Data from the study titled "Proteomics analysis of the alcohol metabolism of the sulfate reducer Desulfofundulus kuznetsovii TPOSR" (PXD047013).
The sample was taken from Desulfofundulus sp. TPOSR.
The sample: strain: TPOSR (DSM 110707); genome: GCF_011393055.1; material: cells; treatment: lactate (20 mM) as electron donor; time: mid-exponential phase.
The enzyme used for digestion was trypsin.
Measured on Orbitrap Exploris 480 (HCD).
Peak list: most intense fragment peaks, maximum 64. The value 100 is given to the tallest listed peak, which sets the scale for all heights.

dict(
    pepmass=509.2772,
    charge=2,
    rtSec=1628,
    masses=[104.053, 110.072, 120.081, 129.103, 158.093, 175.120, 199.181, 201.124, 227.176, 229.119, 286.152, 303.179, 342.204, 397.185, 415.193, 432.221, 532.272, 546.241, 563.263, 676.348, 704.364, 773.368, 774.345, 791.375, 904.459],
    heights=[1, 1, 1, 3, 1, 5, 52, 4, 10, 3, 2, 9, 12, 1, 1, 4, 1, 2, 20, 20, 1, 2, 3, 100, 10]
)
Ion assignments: 175.120 y1 +R | 303.179 y2 +Q | 432.221 y3 +E | 563.263 y4 +M | 676.348 y5 +I | 791.375 y6 +D | 904.459 y7 +I | 227.176 b2 +LI | 342.204 b3 +D | 158.093 y1-NH3 | 286.152 y2-NH3 | 415.193 y3-NH3 | 546.241 y4-NH3 | 773.368 y6-H2O | 774.345 y6-NH3 | 199.181 a2 | 201.124 ID-CO internal | 229.119 ID internal | 104.053 immonium M
Best match: LIDIMEQR
Est. probability: 99%
Alternative assignments: none found
Modifications: none
Precursor error: +7.2 ppm
Cleavages seen: 7 of 7
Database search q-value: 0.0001
Measured neutral mass: 1016.540 Da